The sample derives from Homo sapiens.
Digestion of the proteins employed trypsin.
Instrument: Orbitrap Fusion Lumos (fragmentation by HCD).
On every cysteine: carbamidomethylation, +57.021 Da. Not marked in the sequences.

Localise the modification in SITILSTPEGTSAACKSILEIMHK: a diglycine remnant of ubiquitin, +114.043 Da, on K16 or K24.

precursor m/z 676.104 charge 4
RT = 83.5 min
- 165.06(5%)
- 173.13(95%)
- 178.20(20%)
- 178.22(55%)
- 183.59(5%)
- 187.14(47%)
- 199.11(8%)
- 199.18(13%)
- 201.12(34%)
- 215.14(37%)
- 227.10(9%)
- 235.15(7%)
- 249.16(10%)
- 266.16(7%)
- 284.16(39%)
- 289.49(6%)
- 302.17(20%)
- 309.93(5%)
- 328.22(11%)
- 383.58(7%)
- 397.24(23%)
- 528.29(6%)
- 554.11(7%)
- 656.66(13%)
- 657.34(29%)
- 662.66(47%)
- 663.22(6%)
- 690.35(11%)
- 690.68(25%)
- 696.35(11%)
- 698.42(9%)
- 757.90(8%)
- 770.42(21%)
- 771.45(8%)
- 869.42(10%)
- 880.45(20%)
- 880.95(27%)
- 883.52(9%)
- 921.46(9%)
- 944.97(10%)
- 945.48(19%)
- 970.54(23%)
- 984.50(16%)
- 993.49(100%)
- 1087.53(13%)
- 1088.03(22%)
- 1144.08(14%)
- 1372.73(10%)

y5 at 657.34, y6 at 770.42 and y8 at 970.54 will fit K16 but will not fit K24. Modified at K16: SITILSTPEGTSAACK[GG]SILEIMHK.

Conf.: 0.99
Peak assignments: a2 173.13, int(IT-CO) 187.14, int(TP) 199.11, b2 201.12, int(IT) 215.14, int(PE) 227.10, b3-H2O 284.16, b3 302.17, int(ITI) 328.22, b4-H2O 397.24, y4 528.29, y5 657.34, y17 3+ 662.66, y18 3+ 696.35, b7-H2O 698.42, y12 2+ 757.90, y6 770.42, y15 2+ 880.45, y15 2+ iso1 880.95, y7 883.52, y16 2+ 944.97, y8 970.54, y17-H2O 2+ 984.50, y17 2+ 993.49, y19 2+ 1087.53, y19 2+ iso1 1088.03, b21 2+ 1144.08